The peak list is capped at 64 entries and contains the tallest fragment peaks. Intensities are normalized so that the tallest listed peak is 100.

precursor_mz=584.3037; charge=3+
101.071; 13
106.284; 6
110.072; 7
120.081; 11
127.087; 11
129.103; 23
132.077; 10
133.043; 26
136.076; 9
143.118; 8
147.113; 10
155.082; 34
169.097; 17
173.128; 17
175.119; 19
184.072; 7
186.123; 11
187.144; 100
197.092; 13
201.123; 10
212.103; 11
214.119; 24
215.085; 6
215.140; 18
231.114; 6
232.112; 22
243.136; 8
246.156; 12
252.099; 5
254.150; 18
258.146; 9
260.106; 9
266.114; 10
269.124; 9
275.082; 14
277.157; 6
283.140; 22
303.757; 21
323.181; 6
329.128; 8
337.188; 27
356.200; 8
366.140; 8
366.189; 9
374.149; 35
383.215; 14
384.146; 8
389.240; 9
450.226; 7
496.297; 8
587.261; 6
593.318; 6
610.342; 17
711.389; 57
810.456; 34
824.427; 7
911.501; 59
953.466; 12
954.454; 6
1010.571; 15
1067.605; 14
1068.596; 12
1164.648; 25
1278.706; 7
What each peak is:
911.50 y8
711.39 y6
374.15 b3
810.46 y7
133.04 immonium C(cam)
1164.65 y11
214.12 b2
175.12 y1
254.15 int(PGV)
610.34 y5
1010.57 y9
1067.61 y10
383.22 y3
197.09 b2-NH3
246.16 y2
186.12 a2
269.12 int(NPG)
258.15 int(GVT)
366.19 y3-NH3
356.20 y6²⁺
496.30 y4
110.07 immonium H
1278.71 y12
593.32 y5-NH3
587.26 b5
Matches:
- VNC(cam)VNPGVTVTNLHAR - near certain
Modified residues: carbamidomethylation on C3
Formula: C73H123N25O23S
Calculated mass: 1749.8944 Da
Precursor error: -2.9 ppm
Matched intensity: 45%
Backbone bonds with an ion: 14 of 15
Neutral mass: 1749.889 Da
Residues whose order the peaks leave open: V1-N2

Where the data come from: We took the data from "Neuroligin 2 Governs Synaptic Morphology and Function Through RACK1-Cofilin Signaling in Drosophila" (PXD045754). The sample derives from Drosophila melanogaster. Experimental condition: extract: affinity pull-down. enzyme=trypsin. Spectra were recorded on Q Exactive using HCD fragmentation.